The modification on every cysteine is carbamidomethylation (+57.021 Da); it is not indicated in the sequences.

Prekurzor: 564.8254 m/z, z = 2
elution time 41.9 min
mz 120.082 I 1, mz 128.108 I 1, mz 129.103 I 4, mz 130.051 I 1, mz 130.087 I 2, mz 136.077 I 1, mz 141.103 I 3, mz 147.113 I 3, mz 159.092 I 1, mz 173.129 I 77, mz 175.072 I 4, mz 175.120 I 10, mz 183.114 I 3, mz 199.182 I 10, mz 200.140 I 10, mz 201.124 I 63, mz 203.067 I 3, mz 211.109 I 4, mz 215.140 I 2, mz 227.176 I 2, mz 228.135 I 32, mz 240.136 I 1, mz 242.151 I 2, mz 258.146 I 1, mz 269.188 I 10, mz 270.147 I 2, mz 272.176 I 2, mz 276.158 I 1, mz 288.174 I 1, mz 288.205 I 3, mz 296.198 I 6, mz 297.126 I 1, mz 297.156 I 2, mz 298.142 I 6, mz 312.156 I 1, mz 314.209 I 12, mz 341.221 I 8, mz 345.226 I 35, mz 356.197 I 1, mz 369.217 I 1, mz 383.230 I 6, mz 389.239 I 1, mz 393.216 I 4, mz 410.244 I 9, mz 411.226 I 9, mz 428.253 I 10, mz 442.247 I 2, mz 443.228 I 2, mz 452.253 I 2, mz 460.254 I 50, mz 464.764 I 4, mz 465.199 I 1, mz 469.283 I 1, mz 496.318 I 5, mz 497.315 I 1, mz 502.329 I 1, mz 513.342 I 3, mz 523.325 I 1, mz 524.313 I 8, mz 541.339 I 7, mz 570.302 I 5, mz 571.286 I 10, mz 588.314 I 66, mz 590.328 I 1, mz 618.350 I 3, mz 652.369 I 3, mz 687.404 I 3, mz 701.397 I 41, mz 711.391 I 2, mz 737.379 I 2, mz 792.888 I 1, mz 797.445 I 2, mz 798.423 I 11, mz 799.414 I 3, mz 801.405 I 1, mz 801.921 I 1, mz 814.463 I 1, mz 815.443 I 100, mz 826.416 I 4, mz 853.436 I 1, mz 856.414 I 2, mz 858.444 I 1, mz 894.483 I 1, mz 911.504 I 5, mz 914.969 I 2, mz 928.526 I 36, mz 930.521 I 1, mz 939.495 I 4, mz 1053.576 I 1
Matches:
1. SLINLQN[Deamidated]GIR | very high
Modifications: deamidation on N7 | Molecular formula: C48H85N15O16 | Calculated monoisotopic mass: 1127.6299 Da | Precursor mass error: +5.6 ppm | Explained intensity: 82% | From protein: Protein Aster-B (GRAMD1B, Q3KR37) | Location: 713-722 | Neutral mass: 1127.636 Da | Residues the ladder does not order: S1-L2
Peaks accounted for:
m/z 175.12: y1
m/z 288.21: y2
m/z 345.23: y3
m/z 460.25: y4
m/z 588.31: y5
m/z 701.40: y6
m/z 815.44: y7
m/z 928.53: y8
m/z 464.76: y8++
m/z 201.12: b2
m/z 314.21: b3
m/z 428.25: b4
m/z 541.34: b5
m/z 442.25: y4-H2O
m/z 443.23: y4-NH3
m/z 571.29: y5-NH3
m/z 911.50: y8-NH3
m/z 183.11: b2-H2O
m/z 296.20: b3-H2O
m/z 410.24: b4-H2O
m/z 411.23: b4-NH3
m/z 523.33: b5-H2O
m/z 524.31: b5-NH3
m/z 652.37: b6-NH3
m/z 173.13: a2
m/z 513.34: a5
m/z 199.18: internal LI-CO
m/z 200.14: internal IN-CO
m/z 227.18: internal LI
m/z 228.14: internal IN
m/z 242.15: internal LQ
m/z 341.22: internal LIN
m/z 356.20: internal NLQ
m/z 469.28: internal INLQ

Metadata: The sample comes from Homo sapiens. The data were collected using HCD fragmentation.